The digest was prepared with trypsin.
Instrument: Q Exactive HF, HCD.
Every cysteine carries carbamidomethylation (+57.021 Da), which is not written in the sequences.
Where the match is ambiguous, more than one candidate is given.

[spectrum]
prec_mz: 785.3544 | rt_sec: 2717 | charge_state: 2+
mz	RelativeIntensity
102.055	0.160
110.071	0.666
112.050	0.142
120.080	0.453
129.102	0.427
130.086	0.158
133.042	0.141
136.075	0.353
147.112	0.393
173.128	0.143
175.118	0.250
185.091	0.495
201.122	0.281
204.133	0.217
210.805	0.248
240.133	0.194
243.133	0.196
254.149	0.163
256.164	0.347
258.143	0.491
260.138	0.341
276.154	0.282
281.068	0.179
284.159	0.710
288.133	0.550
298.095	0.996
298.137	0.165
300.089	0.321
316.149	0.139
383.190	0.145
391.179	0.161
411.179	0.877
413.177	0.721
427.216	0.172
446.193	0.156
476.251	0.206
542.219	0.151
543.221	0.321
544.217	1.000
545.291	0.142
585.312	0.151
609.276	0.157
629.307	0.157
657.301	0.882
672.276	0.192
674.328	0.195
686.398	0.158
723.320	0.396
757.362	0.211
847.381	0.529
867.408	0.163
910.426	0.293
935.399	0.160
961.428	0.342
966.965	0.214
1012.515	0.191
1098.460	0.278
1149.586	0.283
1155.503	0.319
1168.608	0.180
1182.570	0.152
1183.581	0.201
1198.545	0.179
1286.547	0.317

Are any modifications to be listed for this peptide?
Yes, this peptide carries acetylation on the N-terminus.

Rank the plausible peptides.
[+42.0106]-AAVMGHNPDLMDEK (confidence 99%)

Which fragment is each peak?
102.055	imm. E
110.071	imm. H
129.102	y1-H2O
130.086	y1-NH3
147.112	y1
185.091	b2
256.164	a3
258.143	y2-H2O
276.154	y2
284.159	b3
391.179	y3
609.276	b6
723.320	b7
847.381	y7
935.399	b9
961.428	y8
1155.503	y10
1286.547	y11

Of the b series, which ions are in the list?
b2, b3, b6, b7 and b9.